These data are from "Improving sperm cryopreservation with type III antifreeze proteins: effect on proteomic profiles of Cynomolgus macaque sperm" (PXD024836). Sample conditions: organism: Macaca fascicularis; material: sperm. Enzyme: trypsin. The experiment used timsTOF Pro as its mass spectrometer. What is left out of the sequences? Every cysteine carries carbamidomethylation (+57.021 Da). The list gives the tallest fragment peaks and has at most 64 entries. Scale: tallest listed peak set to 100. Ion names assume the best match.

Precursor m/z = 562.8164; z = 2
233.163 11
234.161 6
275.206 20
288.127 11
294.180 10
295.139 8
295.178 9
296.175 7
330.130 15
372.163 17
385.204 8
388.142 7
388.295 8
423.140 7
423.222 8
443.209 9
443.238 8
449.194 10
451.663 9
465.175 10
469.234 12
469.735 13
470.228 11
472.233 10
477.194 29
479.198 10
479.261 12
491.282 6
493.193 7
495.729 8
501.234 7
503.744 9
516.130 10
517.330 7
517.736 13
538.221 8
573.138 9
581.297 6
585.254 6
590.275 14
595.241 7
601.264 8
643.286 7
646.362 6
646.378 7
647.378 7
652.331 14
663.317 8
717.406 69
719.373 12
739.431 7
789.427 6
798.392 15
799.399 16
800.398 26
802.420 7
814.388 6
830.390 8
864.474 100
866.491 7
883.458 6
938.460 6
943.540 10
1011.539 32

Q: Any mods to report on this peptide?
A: No, none.

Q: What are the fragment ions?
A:
- 233.163: a2
- 275.206: y2
- 388.295: y3
- 443.209: internal AEEI
- 477.194: internal FAEE
- 479.261: b4
- 517.330: y4
- 646.378: y5
- 717.406: y6
- 864.474: y7
- 1011.539: y8

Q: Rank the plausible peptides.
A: IFFAEEIKK
Estimated probability: 99%

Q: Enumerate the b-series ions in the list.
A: b4.

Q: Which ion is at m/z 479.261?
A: The peak at m/z 479.261 comes from b4, that is, the first 4 residues (IFFA), charge 1+.

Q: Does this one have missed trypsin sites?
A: Cleavage was missed after K8, for a total of 1.